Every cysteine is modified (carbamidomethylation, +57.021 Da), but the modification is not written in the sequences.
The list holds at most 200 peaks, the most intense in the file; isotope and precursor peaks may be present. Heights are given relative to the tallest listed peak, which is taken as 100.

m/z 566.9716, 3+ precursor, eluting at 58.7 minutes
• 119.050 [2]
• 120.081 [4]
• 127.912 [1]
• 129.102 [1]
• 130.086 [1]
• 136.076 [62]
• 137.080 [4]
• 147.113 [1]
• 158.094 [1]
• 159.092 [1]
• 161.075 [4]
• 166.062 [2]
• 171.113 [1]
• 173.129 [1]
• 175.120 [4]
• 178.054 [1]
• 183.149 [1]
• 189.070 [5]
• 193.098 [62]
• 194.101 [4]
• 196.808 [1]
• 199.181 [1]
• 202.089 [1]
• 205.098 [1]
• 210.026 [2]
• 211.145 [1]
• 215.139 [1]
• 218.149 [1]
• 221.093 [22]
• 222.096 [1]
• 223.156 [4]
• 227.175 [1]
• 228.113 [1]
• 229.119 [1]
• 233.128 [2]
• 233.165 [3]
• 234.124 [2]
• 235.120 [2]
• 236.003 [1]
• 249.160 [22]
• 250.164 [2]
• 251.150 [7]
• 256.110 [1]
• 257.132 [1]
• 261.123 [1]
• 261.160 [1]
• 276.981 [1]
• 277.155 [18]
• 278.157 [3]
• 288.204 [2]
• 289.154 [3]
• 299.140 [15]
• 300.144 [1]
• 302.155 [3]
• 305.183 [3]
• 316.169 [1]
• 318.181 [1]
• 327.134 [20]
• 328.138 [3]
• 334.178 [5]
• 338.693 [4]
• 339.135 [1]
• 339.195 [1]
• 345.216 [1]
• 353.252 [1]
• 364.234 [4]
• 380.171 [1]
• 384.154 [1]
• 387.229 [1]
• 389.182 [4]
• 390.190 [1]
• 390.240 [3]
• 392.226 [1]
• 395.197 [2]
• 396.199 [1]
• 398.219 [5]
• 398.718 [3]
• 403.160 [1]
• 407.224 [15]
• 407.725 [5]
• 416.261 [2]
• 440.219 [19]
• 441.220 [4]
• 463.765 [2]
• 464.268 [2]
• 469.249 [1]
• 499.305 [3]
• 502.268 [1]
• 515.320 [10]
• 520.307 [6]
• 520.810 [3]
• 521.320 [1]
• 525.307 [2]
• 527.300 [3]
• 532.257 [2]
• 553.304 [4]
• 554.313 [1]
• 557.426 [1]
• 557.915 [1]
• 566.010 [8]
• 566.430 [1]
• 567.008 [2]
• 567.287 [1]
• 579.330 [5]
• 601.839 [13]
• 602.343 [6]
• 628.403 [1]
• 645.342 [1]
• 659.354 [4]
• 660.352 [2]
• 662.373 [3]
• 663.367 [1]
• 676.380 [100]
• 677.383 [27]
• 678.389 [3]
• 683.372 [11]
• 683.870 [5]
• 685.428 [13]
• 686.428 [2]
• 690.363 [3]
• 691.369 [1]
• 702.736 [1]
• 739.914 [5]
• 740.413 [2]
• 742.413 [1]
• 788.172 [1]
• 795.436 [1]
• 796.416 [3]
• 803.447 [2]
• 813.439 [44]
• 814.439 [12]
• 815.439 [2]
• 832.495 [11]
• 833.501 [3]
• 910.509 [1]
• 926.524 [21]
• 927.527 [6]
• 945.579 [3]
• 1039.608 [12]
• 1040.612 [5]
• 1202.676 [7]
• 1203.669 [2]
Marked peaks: y1 = 175.120, y2 = 288.204, y3 = 416.261, y4 = 579.330, y5 = 676.380, y5++ = 338.693, y6 = 813.439, y6++ = 407.224, y7 = 926.524, y7++ = 463.765, y8 = 1039.608, y8++ = 520.307, y9 = 1202.676, y9++ = 601.839, y10++ = 683.372, y11++ = 739.914, b2 = 221.093, b3 = 334.178, y1-NH3 = 158.094, y5-NH3 = 659.354, y6-NH3 = 796.416, b3-H2O = 316.169, a2 = 193.098, internal-LL-CO = 199.181, internal-LH-CO = 223.156, internal-LL = 227.175, internal-PY-CO = 233.128, internal-HP = 235.120, internal-YL-CO = 249.160, internal-LH = 251.150, internal-PY = 261.123, internal-YL = 277.155, internal-YY-CO = 299.140, internal-YY = 327.134, internal-LLH = 364.234, internal-PYQ = 389.182, internal-YLL = 390.240, internal-YLY = 440.219, internal-PYQL = 502.268, internal-YLLH = 527.300, internal-LYYL = 553.304, Y immonium = 136.076, Y immonium 13C = 137.080, a2 13C = 194.101, b2 13C = 222.096, internal-YL-CO 13C = 250.164, internal-YL 13C = 278.157, internal-YY-CO 13C = 300.144, internal-YY 13C = 328.138, y5++ 13C = 339.195, y6++ 13C = 407.725, internal-YLY 13C = 441.220, y7++ 13C = 464.268, y8++ 13C = 520.810, y9++ 13C = 602.343, y5-NH3 13C = 660.352, y5 13C = 677.383, y5 13C2 = 678.389, y10++ 13C = 683.870, y11++ 13C = 740.413, y6 13C = 814.439, y6 13C2 = 815.439, y7 13C = 927.527, y8 13C = 1040.612
Peptide: GYLYYLLHPYQLR 99%
Modifications: none
Chemical formula: C84H119N19O19
Calculated mass: 1697.8930 Da
Error: +0.0 ppm
Share of listed intensity explained: 80%
Measured neutral mass: 1697.893 Da

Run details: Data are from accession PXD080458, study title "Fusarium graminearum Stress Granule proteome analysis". Source organism: Fusarium graminearum. Digestion: trypsin. The experiment used Q Exactive as its mass spectrometer.